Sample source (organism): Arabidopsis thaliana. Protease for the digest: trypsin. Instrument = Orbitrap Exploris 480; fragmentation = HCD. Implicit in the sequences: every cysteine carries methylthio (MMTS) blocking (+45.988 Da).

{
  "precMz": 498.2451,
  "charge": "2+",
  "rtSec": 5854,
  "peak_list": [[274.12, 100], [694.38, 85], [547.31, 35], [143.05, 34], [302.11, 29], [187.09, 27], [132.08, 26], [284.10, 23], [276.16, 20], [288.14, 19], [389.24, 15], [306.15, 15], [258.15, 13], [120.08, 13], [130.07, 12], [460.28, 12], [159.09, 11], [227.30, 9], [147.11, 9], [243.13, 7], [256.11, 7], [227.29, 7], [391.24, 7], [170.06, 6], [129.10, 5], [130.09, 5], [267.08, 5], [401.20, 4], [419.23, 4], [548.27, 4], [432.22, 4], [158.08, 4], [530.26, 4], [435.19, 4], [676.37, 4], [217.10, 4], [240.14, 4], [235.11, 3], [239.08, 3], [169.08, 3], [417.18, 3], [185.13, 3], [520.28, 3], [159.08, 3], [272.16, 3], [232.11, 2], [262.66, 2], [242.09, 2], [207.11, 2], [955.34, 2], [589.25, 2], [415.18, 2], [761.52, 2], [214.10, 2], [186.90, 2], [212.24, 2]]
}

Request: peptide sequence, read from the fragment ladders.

With a charge of 2+, the precursor at m/z 498.2451 amounts to 994.476 Da as a neutral molecule.

Stepping through the y ions from the C-terminus, beginning from water plus a proton (19.018):
y1 147.11: +128.09 = K
y2 276.16: +129.05 = E
y3 389.24: +113.08 = L/I
y4 460.28: +71.04 = A
y5 547.31: +87.03 = S
y6 694.38: +147.07 = F
Subtract the last y ion from the whole peptide (MH+): 301.10 = a gap (could be D + W, in either order)

Partial sequence: <301.10>FSALEK. Each L may be isoleucine.

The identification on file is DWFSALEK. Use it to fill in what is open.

- DW: calculated 301.106, observed 301.10
Whole peptide: calculated 994.476 Da, measured 994.476.

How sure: very strong
Identified fragments:
a(2)	274.12
y(6)	694.38
y(5)	547.31
b(2)	302.11
b(2)-H2O	284.10
y(2)	276.16
internal FSA-H2O	288.14
y(3)	389.24
internal FSA	306.15
y(2)-H2O	258.15
imm(F)	120.08
y(4)	460.28
imm(W)	159.09
y(1)	147.11
internal LE	243.13
y(1)-H2O	129.10
y(1)-NH3	130.09
internal SALE	401.20
internal FSAL	419.23
y(7)-NH3 2+	432.22
y(6)-H2O	676.37
internal FS-H2O	217.10
internal FS	235.11
internal AL	185.13
internal SA	159.08
internal SAL	272.16
internal FS-CO	207.11
b(5)-H2O	589.25